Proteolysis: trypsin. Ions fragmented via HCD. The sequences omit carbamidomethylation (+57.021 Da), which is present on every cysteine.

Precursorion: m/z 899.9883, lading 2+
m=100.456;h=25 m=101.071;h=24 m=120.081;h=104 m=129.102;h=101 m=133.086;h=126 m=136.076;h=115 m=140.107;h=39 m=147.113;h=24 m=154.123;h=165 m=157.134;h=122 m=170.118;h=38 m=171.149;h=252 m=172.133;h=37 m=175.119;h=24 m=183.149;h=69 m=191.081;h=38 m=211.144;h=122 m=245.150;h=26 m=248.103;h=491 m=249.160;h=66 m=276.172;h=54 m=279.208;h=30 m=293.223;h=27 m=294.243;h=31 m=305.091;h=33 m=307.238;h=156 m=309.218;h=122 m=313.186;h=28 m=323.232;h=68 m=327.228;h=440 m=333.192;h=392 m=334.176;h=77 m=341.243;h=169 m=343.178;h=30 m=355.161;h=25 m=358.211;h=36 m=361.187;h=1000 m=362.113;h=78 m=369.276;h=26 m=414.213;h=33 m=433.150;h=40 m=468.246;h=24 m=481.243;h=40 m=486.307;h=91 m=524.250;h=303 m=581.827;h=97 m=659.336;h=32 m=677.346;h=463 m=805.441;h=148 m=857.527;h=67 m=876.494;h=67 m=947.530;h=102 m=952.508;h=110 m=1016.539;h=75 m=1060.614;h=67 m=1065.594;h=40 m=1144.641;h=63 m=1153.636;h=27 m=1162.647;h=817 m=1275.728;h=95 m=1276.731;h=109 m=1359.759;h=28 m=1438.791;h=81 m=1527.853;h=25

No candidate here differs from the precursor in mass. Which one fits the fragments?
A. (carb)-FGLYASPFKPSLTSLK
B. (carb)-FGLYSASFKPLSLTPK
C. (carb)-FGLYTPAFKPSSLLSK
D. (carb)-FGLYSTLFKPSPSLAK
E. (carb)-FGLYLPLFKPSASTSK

E
The matched b and y ions number 7 for A, 7 for B, 7 for C, 7 for D and 13 for E.

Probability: 90%
Assignments: 147.113 [y1 +K], 677.346 [y7], 805.441 [y8 +K], 952.508 [y9 +F], 1065.594 [y10 +L], 1162.647 [y11 +P], 581.827 [y11²⁺], 1275.728 [y12 +L], 1438.791 [y13 +Y], 191.081 [b1 +(carb)-F], 248.103 [b2 +G], 361.187 [b3 +L], 524.250 [b4 +Y], 129.102 [y1-H2O], 659.336 [y7-H2O], 468.246 [y9-NH3²⁺], 1144.641 [y11-H2O], 343.178 [b3-H2O], 333.192 [a3], 183.149 [LP-CO internal], 211.144 [LP internal], 276.172 [FK internal], 313.186 [KPS internal], 334.176 [GLY internal], 358.211 [PLF internal], 486.307 [PLFK internal], 120.081 [imm(F)], 136.076 [imm(Y)], 1276.731 [y12+i]